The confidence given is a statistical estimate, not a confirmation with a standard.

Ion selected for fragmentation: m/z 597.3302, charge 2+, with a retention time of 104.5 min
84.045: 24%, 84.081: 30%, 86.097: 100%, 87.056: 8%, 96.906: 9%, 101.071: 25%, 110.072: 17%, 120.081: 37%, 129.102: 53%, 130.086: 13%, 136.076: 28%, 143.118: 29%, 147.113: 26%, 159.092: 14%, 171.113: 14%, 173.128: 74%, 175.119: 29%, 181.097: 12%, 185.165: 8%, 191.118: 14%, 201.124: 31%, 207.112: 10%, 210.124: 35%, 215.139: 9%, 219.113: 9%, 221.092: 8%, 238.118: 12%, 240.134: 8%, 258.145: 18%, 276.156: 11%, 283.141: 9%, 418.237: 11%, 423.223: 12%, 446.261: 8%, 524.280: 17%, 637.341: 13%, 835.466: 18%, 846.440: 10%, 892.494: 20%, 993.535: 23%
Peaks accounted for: {"175.119": "y1", "524.280": "y4", "835.466": "y7", "418.237": "y7^2", "892.494": "y8", "993.535": "y9", "201.124": "b2", "173.128": "a2", "215.139": "internal IT", "86.097": "L/I immonium", "136.076": "Y immonium"}
Suggested sequence: SITGPTIVYSR (0.99)
Mods: none | Elemental formula: C53H88N14O17 | Matched intensity: 42% | Stretches of unproven order: S1-I2, P5-I7, V8-S10

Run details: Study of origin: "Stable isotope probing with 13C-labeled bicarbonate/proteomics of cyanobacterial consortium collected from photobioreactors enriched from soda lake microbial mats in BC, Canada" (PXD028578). Origin (species): Phormidium sp. OSCR. The sample: material: cell pellet; treatment: 13C-bicarbonate (2% 13C); setting: stirred photobioreactor, 16:8 h light:dark. Digestion enzyme: trypsin. The instrument in this experiment was Q Exactive; ions were fragmented by HCD.